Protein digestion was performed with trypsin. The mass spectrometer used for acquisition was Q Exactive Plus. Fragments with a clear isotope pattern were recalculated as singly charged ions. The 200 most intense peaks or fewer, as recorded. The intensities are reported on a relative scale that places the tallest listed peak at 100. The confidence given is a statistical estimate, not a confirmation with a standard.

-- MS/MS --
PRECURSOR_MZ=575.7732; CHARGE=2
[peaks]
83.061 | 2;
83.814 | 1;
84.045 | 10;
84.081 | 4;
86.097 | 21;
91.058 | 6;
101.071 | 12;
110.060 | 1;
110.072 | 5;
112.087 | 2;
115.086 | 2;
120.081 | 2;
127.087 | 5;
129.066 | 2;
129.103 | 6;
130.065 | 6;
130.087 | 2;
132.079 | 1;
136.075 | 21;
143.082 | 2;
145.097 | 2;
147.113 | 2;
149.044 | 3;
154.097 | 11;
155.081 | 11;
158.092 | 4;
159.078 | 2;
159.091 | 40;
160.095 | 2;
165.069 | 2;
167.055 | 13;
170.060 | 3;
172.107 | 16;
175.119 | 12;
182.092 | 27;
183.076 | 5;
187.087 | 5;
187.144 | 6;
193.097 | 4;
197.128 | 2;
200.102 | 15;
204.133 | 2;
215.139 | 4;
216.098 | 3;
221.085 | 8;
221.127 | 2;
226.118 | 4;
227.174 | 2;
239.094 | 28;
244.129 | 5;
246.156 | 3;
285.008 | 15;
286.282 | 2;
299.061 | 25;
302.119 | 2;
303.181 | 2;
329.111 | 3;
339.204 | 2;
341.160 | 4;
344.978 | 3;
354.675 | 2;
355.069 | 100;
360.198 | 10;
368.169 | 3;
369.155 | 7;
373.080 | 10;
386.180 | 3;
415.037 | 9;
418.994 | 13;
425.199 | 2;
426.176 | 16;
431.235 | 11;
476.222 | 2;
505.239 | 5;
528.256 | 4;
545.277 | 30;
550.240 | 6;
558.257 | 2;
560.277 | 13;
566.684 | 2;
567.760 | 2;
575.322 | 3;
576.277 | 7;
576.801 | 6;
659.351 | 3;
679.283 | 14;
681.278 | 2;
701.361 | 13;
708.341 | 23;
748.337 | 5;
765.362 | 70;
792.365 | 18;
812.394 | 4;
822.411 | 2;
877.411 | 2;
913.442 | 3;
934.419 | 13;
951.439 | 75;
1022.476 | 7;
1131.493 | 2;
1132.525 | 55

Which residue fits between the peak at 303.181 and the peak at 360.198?
Taking the difference yields 57.017, in agreement with glycine (G), residue mass 57.021.

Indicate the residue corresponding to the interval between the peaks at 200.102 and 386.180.
The difference is 186.078, which corresponds to tryptophan (W), residue mass 186.079.

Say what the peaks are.
84.045 Imm-Q-NH3, 101.071 a(1), 112.087 Imm-R-NH3, 129.066 int AG, 136.075 Imm-Y, 158.092 y(1)-NH3, 159.091 Imm-W, 160.095 Imm-W M+1, 172.107 a(2), 175.119 y(1), 182.092 b(2)-H2O, 183.076 b(2)-NH3, 200.102 b(2), 303.181 y(2), 354.675 y(6)^2, 360.198 y(3), 368.169 b(3)-H2O, 369.155 b(3)-NH3, 386.180 b(3), 426.176 b(4)-NH3, 431.235 y(4), 476.222 y(8)^2, 528.256 y(5)-NH3, 545.277 y(5), 708.341 y(6), 748.337 y(7)-NH3, 765.362 y(7), 934.419 y(8)-NH3, 951.439 y(8), 1022.476 y(9)

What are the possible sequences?
QAWGYNAGQR, 99%

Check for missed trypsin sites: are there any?
None were missed.

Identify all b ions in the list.
b2 and b3.

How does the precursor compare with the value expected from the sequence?
The theoretical value, m/z 575.7731, yields a relative error of +0.3 ppm.

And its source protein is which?
DUF1329 domain-containing protein (CAZ10_03605, A0A072ZRG5), residues 254 to 263; the same sequence is also encoded elsewhere (other genes: 3).